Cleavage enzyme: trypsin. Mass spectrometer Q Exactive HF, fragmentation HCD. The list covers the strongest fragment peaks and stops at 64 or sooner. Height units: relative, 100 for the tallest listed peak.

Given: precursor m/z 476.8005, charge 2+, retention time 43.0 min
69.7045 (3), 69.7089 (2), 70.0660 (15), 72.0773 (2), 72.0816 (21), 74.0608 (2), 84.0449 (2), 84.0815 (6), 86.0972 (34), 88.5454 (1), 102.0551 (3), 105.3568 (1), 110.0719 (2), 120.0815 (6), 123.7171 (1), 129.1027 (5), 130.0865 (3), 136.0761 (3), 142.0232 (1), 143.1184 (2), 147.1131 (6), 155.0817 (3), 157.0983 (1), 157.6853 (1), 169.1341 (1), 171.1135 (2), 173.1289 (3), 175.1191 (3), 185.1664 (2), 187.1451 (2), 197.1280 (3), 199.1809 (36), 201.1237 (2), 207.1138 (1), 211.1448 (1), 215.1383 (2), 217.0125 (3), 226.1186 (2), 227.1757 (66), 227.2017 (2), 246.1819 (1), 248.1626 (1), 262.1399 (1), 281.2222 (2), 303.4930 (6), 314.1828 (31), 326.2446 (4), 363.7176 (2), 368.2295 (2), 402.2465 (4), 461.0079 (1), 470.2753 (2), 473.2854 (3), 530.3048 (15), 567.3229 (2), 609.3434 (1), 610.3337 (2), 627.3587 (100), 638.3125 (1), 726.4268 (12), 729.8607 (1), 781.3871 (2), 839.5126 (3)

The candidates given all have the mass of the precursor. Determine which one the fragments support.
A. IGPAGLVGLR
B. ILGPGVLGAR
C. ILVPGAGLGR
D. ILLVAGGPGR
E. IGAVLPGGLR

Option C, ILVPGAGLGR. Matches (b and y ions) = 3 for A, 5 for B, 11 for C, 5 for D and 4 for E.

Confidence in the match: 0.99
Fragment annotation:
- y1, 175.1191
- y4, 402.2465
- y5, 473.2854
- y6, 530.3048
- y7, 627.3587
- y7 2+, 314.1828
- y8, 726.4268
- y8 2+, 363.7176
- y9, 839.5126
- b2, 227.1757
- b3, 326.2446
- y7-NH3, 610.3337
- a2, 199.1809
- GL-CO internal, 143.1184
- PG internal, 155.0817
- VP-CO internal, 169.1341
- GL internal, 171.1135
- VP internal, 197.1280
- PGA internal, 226.1186
- immonium P, 70.0660
- immonium V, 72.0816
- immonium L/I, 86.0972